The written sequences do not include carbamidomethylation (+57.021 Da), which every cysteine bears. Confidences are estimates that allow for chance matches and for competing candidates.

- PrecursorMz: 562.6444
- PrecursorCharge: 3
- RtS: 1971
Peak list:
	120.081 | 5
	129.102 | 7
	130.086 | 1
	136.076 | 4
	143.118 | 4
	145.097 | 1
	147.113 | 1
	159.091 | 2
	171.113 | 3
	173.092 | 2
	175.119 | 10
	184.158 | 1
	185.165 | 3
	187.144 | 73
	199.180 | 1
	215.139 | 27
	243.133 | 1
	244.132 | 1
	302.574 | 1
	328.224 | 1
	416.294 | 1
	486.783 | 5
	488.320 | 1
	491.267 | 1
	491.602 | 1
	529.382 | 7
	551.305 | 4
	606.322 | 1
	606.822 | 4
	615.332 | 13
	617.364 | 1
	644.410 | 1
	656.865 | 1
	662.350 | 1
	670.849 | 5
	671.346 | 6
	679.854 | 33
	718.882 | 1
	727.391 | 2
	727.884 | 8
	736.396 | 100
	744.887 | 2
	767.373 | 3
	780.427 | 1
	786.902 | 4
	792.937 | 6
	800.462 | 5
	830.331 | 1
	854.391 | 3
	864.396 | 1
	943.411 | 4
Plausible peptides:
1. TLLEQEGRDDLKLR - 99%
Molecular formula: C71H124N22O25
Calculated mass: 1684.9108 Da
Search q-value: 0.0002
Organism: Frankia alni
Precursor neutral mass: 1684.911 Da
What each peak is: 175.119 -> y1 | 416.294 -> y3 | 529.382 -> y4 | 644.410 -> y5 | 486.783 -> y8^2 | 551.305 -> y9^2 | 615.332 -> y10^2 | 679.854 -> y11^2 | 736.396 -> y12^2 | 491.267 -> y12^3 | 792.937 -> y13^2 | 215.139 -> b2 | 328.224 -> b3 | 606.322 -> y10-H2O^2 | 606.822 -> y10-NH3^2 | 670.849 -> y11-H2O^2 | 671.346 -> y11-NH3^2 | 727.391 -> y12-H2O^2 | 727.884 -> y12-NH3^2 | 187.144 -> a2 | 243.133 -> int(LE) | 491.602 -> y12^3 M+1

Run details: The sample was obtained from Frankia alni. Experimental condition: strain: ACN14a. Digestion of the proteins employed trypsin. The mass spectrometer used for acquisition was Q Exactive HF.